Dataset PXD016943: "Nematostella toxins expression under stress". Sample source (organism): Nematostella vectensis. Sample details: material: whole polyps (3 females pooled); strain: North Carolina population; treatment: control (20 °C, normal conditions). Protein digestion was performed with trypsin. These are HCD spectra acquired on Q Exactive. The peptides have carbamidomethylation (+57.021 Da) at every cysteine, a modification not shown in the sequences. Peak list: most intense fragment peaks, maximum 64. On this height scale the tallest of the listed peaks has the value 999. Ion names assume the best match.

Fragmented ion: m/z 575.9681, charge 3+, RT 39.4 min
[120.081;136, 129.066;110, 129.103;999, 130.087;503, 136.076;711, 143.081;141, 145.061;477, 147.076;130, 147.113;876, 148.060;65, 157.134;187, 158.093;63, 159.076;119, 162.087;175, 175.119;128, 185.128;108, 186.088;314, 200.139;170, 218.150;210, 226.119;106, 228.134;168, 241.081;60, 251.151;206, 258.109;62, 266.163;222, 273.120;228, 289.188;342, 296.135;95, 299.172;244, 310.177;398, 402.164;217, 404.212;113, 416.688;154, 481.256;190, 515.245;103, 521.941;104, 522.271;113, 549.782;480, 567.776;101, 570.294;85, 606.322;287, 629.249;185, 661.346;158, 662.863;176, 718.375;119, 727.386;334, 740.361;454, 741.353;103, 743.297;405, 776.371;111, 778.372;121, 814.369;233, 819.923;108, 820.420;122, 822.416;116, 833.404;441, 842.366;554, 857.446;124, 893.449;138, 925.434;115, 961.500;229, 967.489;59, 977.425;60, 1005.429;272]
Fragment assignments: y(1)-H2O = 129.103 | y(1)-NH3 = 130.087 | AA internal = 143.081 | b(2) = 145.061 | y(1) = 147.113 | GQ-CO internal = 158.093 | SA internal = 159.076 | GQ internal = 186.088 | y(2)-H2O = 200.139 | y(2) = 218.150 | IH internal = 251.151 | QE internal = 258.109 | HK internal = 266.163 | b(3) = 273.120 | y(3) = 289.188 | b(4) = 402.164 | y(4) = 404.212 | y(10)^2+ = 481.256 | b(5) = 515.245 | y(11)^2+ = 549.782 | b(11)-H2O^2+ = 567.776 | precursor-NH3^3+ = 570.294 | y(12)^2+ = 606.322 | y(7) = 661.346 | y(13)^2+ = 662.863 | y(14)-H2O^2+ = 718.375 | y(14)^2+ = 727.386 | y(8) = 776.371 | y(16)^2+ = 819.923 | y(16)^2+ iso1 = 820.420 | y(9) = 833.404 | y(10) = 961.500
Best match: SGQEIIHKGDSAVDAAK 0.99
Modifications: none; Formula: C72H120N22O27; Theoretical neutral mass: 1724.8693 Da; Intensity explained: 58%; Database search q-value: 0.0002; Protein: NADH dehydrogenase [ubiquinone] iron-sulfur protein 4, mitochondrial (NEMVEDRAFT_v1g236104, A7SYP5); Order taken from the database: S11-V13